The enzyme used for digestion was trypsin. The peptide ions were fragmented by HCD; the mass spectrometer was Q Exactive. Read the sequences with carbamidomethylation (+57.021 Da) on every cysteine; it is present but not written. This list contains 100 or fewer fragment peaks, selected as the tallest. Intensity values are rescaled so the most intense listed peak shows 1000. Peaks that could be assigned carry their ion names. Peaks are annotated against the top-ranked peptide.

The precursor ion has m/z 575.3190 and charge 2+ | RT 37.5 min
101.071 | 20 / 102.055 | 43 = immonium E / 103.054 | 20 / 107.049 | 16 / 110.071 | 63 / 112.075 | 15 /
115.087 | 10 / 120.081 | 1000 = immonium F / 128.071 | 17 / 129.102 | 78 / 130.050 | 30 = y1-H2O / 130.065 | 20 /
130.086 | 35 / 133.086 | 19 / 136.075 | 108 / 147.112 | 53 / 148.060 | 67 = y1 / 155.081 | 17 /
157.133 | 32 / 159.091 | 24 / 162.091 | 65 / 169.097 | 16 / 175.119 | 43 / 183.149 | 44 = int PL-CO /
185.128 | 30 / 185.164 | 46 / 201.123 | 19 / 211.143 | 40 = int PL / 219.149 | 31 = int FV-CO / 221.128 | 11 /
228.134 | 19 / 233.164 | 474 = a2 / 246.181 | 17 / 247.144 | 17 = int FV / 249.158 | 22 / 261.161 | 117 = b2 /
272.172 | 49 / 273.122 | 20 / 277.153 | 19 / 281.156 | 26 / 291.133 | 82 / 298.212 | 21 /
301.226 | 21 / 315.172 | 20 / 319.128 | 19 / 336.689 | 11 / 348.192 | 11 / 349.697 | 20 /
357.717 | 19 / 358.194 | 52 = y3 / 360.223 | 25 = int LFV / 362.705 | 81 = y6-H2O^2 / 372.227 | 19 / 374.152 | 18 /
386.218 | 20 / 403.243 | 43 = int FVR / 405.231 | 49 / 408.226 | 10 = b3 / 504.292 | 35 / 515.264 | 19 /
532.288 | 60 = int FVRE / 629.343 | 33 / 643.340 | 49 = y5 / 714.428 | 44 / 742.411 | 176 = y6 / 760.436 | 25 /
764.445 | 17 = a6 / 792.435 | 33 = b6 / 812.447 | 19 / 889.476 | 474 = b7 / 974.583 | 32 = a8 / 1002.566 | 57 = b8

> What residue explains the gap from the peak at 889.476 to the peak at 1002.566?
For a gap of 113.090, the match is leucine or isoleucine (L/I), with residue mass 113.084.

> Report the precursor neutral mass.
Subtract 1.00728 from the m/z and multiply the result by 2: 1148.623 Da.

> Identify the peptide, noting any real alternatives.
FLFVREPLE
Estimated probability: 0.95

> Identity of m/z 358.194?
For m/z 358.194, the assignment is y3: the last 3 residues (PLE), charge 1+.